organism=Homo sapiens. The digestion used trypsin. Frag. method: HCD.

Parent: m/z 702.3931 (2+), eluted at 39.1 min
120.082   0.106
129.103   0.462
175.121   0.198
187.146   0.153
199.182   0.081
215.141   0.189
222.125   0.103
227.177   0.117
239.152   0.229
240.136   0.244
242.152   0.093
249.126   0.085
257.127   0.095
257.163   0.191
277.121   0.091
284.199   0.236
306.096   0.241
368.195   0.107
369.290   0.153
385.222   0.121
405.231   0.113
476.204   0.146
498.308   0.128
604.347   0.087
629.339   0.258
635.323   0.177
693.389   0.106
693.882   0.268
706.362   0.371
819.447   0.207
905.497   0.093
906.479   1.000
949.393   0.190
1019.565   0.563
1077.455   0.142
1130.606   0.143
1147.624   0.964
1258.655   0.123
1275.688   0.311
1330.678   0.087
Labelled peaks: 175.121 is y1; 405.231 is y3; 635.323 is y5; 706.362 is y6; 819.447 is y7; 906.479 is y8; 1019.565 is y9; 1147.624 is y10; 1275.688 is y11; 257.163 is b2; 385.222 is b3; 498.308 is b4; 1130.606 is b10; 1258.655 is y11-17; 629.339 is y11-18^2+; 239.152 is b2-18; 240.136 is b2-17; 368.195 is b3-17; 693.389 is precursor-18^2+; 693.882 is precursor-17^2+; 242.152 is int(QI); 257.127 is int(QQ)
Candidate: KQQISLATQ[Deamidated]MVR
Confidence: 0.99
Modifications: deamidation on Q9; Calculated monoisotopic mass: 1402.7602 Da; Matched intensity: 69%; Cleavages seen: 10 of 11; Protein: T-complex protein 1 subunit epsilon (CCT5, P48643); Residues: 514-525; Protein's organism: Homo sapiens; Observed mass: 1402.772 Da